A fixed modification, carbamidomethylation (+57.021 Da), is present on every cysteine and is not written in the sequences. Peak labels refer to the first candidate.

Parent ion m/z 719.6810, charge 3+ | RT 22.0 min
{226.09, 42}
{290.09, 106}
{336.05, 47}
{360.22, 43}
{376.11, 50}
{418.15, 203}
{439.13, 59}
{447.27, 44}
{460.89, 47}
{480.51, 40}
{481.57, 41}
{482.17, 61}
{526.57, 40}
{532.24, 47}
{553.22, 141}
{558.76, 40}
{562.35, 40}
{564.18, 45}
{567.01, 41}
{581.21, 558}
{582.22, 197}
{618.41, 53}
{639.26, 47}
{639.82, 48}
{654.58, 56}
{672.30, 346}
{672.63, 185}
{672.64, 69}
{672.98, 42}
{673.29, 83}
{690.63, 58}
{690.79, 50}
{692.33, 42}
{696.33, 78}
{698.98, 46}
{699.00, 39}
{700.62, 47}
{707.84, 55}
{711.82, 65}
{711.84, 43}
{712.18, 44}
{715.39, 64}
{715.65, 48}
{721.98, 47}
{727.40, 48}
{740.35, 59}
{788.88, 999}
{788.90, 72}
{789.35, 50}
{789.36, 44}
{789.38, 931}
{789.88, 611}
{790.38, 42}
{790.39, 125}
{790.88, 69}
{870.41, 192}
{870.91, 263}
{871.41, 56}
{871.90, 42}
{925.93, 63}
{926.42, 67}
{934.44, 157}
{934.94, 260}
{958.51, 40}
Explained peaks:
715.39,y7
711.82,y15(2+)
740.35,y16(2+)
788.88,y17(2+)
870.91,y18(2+)
934.94,y19(2+)
672.30,y20(3+)
290.09,b3
418.15,b4
581.21,b5
553.22,a5
582.22,b5+i
Best match: AAM[+15.9949]QYPGGEAAHGANAGLDIAR 0.90
PTMs: oxidation on M3
Elemental formula: C90H141N29O31S
Monoisotopic mass: 2156.0069 Da
Intensity explained: 42%
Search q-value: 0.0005
Measured neutral mass: 2156.021 Da
Stretches of unproven order: G8-N15, A16-R22

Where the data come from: The sample was sourced from Euglena gracilis. Guanidine lysis, reduction/alkylation, methanol/chloroform precipitation, Trypsin/Lys-C digestion; K-epsilon-GG peptide immunoaffinity enrichment; nanoElute 2 LC with timsTOF HT, 60 min DDA, FragPipe search. Sample conditions: strain: NIES-48; material: cells; treatment: anaerobic (sealed, dark, no shaking, 2 days); medium: nitrogen-free modified Cramer-Myers medium pH 3.5; extract: K-epsilon-GG ubiquitin remnant peptide enrichment; method: timsTOF HT, 60 min gradient, DDA. Proteolysis was carried out with trypsin. Expect fragment mass errors of up to 0.5 m/z.